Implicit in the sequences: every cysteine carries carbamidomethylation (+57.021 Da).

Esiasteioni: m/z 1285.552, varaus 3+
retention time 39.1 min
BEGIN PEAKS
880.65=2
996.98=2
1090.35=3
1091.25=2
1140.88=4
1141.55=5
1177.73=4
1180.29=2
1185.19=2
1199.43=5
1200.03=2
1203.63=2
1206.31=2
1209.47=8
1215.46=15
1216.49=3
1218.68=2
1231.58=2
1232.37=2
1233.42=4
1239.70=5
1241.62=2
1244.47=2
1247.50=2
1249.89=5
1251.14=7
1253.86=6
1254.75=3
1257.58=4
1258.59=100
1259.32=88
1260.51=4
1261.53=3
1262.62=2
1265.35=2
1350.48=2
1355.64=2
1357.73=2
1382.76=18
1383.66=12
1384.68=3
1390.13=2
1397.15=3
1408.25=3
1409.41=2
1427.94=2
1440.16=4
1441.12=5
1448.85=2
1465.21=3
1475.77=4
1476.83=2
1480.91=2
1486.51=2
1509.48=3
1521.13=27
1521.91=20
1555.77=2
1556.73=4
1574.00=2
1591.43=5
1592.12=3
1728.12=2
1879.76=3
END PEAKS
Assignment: INTASWACADPGLQFDDLFN[Deamidated]AWHTCPGGEDGDTSK (low) or IN[Deamidated]TASWACADPGLQFDDLFNAWHTCPGGEDGDTSK (very low) or INTASWACADPGLQFDDLFNAWHTCPGGEDGDTSK picked at isotope +1 (very low)
Observed mass: 3853.634 Da
Peak labels, assuming the first: y(17) 1879.76, y(25)^2 1382.76, y(31)^2 1728.12, b(10) 1090.35, b(10) M+1 1091.25

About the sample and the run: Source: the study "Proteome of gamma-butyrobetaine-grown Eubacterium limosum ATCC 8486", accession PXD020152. The sample derives from Eubacterium limosum. Sample details: strain: ATCC 8486; genome: CP019962.1; material: cells; treatment: gamma-butyrobetaine as growth substrate; dose: 50 mM; medium: defined anaerobic low salt medium. Digested with trypsin. The experiment used Orbitrap Fusion as its mass spectrometer. MS2 resolution: low (0.5 m/z tolerance).